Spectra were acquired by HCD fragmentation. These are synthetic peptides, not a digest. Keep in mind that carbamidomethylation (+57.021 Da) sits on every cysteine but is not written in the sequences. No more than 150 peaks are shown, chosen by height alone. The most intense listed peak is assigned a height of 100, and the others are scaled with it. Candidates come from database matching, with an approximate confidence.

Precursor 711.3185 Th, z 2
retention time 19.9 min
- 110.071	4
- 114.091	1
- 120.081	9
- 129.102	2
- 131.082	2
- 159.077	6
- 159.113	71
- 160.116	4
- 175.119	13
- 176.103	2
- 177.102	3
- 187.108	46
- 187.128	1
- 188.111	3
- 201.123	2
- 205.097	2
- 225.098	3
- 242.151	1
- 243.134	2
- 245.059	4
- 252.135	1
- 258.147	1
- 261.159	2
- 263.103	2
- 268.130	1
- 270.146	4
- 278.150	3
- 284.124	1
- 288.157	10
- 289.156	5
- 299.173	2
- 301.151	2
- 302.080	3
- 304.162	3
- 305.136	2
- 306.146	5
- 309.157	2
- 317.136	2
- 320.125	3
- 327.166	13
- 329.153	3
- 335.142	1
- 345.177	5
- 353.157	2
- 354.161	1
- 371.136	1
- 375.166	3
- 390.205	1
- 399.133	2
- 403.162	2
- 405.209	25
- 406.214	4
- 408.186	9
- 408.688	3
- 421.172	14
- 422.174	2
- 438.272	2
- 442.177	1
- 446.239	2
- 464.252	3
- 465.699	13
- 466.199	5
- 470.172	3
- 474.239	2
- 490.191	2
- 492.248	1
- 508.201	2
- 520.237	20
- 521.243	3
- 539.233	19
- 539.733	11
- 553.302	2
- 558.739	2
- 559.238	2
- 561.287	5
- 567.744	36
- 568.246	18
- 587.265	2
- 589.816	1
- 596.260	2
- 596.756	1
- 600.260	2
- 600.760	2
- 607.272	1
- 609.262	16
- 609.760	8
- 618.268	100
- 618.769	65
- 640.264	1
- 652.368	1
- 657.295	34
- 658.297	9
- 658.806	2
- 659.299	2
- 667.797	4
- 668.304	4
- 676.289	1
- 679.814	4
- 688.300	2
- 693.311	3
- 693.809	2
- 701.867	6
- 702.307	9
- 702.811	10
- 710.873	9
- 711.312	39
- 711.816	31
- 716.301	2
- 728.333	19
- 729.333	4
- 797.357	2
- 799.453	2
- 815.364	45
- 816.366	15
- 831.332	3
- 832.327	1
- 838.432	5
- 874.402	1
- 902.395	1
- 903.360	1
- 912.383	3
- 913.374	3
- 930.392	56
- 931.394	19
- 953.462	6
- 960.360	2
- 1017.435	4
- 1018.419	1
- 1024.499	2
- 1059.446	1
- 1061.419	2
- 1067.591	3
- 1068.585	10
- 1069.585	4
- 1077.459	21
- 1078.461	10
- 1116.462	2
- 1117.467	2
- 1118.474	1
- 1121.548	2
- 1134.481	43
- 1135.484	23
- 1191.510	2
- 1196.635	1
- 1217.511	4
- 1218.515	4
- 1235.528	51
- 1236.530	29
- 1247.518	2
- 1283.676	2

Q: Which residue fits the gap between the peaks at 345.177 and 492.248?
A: The residue mass of phenylalanine (F) is 147.068, which matches the gap of 147.071.

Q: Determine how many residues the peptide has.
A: 13 amino acid residues.

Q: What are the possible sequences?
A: SVTGFDSAHDTER - 99%

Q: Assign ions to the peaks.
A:
imm H: 110.071
imm F: 120.081
TG-CO internal: 131.082
TG internal: 159.077
a2: 159.113
a2 iso1: 160.116
y1: 175.119
GF-CO internal: 177.102
b2: 187.108
b2 iso1: 188.111
VT internal: 201.123
GF internal: 205.097
VTG internal: 258.147
FD internal: 263.103
b3-H2O: 270.146
b3: 288.157
y2: 304.162
TGF internal: 306.146
GFD internal: 320.125
b4-H2O: 327.166
b4: 345.177
y3: 405.209
y3 iso1: 406.214
y7++: 408.186
y7++ iso1: 408.688
TGFD internal: 421.172
TGFD internal iso1: 422.174
a5: 464.252
y8++: 465.699
y8++ iso1: 466.199
b5-H2O: 474.239
b5: 492.248
y4: 520.237
y4 iso1: 521.243
y9++: 539.233
y9++ iso1: 539.733
y10-H2O++: 558.739
y10-H2O++ iso1: 559.238
y10++: 567.744
y10++ iso1: 568.246
b6: 607.272
y11-H2O++: 609.262
y11-H2O++ iso1: 609.760
y11++: 618.268
y11++ iso1: 618.769
y5-NH3: 640.264
y5: 657.295
y5 iso1: 658.297
y5 iso2: 659.299
y12++: 667.797
y12++ iso1: 668.304
b7-H2O: 676.289
prec-H2O++: 702.307
prec-NH3++: 702.811
y6: 728.333
y6 iso1: 729.333
y7-H2O: 797.357
y7: 815.364
y7 iso1: 816.366
a9: 874.402
b9: 902.395
y8-H2O: 912.383
y8: 930.392
y8 iso1: 931.394
b10: 1017.435
y9-H2O: 1059.446
y9: 1077.459
y9 iso1: 1078.461
y10-H2O: 1116.462
y10-H2O iso1: 1117.467
y10-H2O iso2: 1118.474
y10: 1134.481
y10 iso1: 1135.484
y11-H2O: 1217.511
y11-H2O iso1: 1218.515
y11: 1235.528
y11 iso1: 1236.530
b12: 1247.518

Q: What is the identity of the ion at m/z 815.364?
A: At m/z 815.364 the ion is y7, which denotes the last 7 residues (SAHDTER), charge 1+.

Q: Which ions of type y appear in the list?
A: y1, y2, y3, y4, y5, y6, y7, y8, y9, y10, y11 and y12.